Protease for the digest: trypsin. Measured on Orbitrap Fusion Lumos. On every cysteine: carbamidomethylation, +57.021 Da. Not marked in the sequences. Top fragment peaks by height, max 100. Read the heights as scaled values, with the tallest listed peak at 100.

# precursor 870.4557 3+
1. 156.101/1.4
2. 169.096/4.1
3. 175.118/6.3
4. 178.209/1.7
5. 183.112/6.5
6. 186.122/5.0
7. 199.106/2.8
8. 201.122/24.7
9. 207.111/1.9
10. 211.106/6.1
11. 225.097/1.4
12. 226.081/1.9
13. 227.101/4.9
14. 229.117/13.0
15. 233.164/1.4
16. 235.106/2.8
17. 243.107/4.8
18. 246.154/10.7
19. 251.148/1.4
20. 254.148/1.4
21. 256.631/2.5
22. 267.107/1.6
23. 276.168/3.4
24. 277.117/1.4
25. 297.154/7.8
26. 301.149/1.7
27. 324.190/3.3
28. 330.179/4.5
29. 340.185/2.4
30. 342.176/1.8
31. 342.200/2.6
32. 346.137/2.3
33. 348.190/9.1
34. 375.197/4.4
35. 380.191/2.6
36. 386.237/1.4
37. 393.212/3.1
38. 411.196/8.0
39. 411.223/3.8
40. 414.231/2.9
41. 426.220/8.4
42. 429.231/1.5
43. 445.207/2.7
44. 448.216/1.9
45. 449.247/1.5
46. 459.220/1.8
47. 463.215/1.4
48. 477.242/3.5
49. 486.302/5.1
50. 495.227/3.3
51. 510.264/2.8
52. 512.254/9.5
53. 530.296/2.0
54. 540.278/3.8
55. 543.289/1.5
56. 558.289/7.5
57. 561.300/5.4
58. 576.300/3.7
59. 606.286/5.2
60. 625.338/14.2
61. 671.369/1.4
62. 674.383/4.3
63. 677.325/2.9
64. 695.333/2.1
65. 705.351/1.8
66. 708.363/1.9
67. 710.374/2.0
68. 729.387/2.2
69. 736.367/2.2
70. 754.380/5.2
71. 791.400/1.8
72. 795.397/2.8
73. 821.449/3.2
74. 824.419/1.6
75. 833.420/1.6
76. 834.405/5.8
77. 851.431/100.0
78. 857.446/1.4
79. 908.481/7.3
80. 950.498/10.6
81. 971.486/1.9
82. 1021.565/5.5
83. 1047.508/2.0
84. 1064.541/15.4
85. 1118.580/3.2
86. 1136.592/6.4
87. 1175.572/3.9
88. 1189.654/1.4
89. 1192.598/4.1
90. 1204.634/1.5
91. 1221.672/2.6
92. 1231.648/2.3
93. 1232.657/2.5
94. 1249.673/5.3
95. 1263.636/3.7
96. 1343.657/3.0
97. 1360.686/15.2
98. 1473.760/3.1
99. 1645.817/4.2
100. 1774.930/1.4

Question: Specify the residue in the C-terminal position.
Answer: Arginine, R.

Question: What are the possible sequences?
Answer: {"EVISFLFKGDLPAQNVPEIHEAR": "very high"}

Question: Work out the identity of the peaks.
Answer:
ion	m/z
y1	175.118
y2	246.154
y3	375.197
y4	512.254
y4^2	256.631
y5	625.338
y6	754.380
y7	851.431
y7^2	426.220
y8	950.498
y9	1064.541
y10	1192.598
y11	1263.636
y12	1360.686
y13	1473.760
y15	1645.817
b2	229.117
b3	342.200
b4	429.231
b5	576.300
b9	1021.565
b10	1136.592
b11	1249.673
y4-NH3	495.227
y6-H2O	736.367
y7-H2O	833.420
y7-NH3	834.405
y9-NH3	1047.508
y10-NH3	1175.572
y12-NH3	1343.657
b2-H2O	211.106
b3-H2O	324.190
b4-H2O	411.223
b5-H2O	558.289
b6-H2O	671.369
b10-H2O	1118.580
b11-NH3	1232.657
a2	201.122
a11	1221.672
internal PA	169.096
internal KG	186.122
internal PE-CO	199.106
internal SF-CO	207.111
internal PE	227.101
internal SF	235.106
internal QN	243.107
internal IH	251.148
internal HE	267.107
internal FK	276.168
internal PAQ	297.154
internal KGD	301.149
internal ISF-H2O	330.179
internal PEI	340.185
internal QNV	342.176
internal ISF	348.190
internal EIH	380.191
internal PAQN	411.196
internal KGDL	414.231
internal FKGD	448.216
internal PEIH	477.242
internal PAQNV	510.264
internal PEIHE	606.286
internal PEIHEA	677.325